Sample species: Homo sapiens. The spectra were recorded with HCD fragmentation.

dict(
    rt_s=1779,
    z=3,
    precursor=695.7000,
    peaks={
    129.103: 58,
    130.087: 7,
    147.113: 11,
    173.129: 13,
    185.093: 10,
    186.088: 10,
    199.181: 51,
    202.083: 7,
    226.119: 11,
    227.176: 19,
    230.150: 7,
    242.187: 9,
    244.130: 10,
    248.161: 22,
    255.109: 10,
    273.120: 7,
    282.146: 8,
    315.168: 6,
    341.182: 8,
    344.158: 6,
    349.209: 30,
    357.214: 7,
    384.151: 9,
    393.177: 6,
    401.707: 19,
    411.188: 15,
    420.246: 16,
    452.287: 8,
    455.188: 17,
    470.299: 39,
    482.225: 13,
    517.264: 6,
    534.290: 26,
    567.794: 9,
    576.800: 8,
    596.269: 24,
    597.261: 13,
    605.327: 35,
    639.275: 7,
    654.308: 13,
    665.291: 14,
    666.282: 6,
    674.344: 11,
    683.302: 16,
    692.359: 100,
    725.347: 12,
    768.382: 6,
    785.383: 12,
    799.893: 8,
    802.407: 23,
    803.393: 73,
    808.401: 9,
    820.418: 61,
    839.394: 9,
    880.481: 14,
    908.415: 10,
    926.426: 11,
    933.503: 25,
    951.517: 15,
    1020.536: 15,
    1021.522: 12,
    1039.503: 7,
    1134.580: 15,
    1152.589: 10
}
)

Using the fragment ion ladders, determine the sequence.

The neutral mass calculated from the precursor m/z 695.7000 and charge 3+ is 2084.078 Da.

y ions: C-terminus first, starting mass water plus a proton (19.018):
y1 147.113: +128.095 = K
y2 248.161: +101.048 = T
y3 349.209: +101.048 = T
y4 420.246: +71.037 = A
y5 534.290: +114.044 = N
y6 605.327: +71.037 = A
y7 692.359: +87.032 = S
y8 820.418: +128.059 = Q
y9 933.503: +113.085 = L/I
y10 1020.536: +87.033 = S
y11 1134.580: +114.044 = N
Intact peptide (MH+) less the final y ion: 950.51 = an unresolved gap

b series (read from the N-terminus; start 1.007, a proton):
b2 227.176: +226.169 = tentatively L/I + L/I
b4 470.299: +243.123 = tentatively D + K, or R + S, order unknown
b 880.481: +410.182 = an unresolved gap
b 951.517: +71.036 = A
b 1152.589: +201.072 = tentatively N + S, order unknown

These singly charged ions give only part of the sequence: <226.169><243.123><410.182>ANSLQSANATTK. I and L are not distinguished.

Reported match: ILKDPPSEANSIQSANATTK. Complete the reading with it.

Gap 226.169 -> IL (226.168)
Gap 243.123 -> KD (243.122)
Gap 410.182 -> PPSE (410.180)
Peptide mass: 2084.075 Da (calculated).

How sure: 0.99
Annotated peaks:
129.103 → y1-18
130.087 → y1-17
147.113 → y1
185.093 → int PS
186.088 → int AN
199.181 → a2
202.083 → int NS
227.176 → b2
230.150 → y2-18
242.187 → int LK
244.130 → int KD
248.161 → y2
255.109 → int ANS-18
273.120 → int ANS
282.146 → int PPS
315.168 → int NSI
341.182 → int KDP
344.158 → int SANA
349.209 → y3
357.214 → int LKD
401.707 → y8-18(2+)
411.188 → int PPSE
420.246 → y4
452.287 → b4-18
470.299 → b4
482.225 → int PPSEA
517.264 → y5-17
534.290 → y5
567.794 → y11(2+)
576.800 → b11(2+)
596.269 → int PPSEAN
605.327 → y6
674.344 → y7-18
692.359 → y7
799.893 → y16-17(2+)
802.407 → y8-18
803.393 → y8-17
808.401 → y16(2+)
820.418 → y8
880.481 → b8
933.503 → y9
951.517 → b9
1020.536 → y10
1134.580 → y11
1152.589 → b11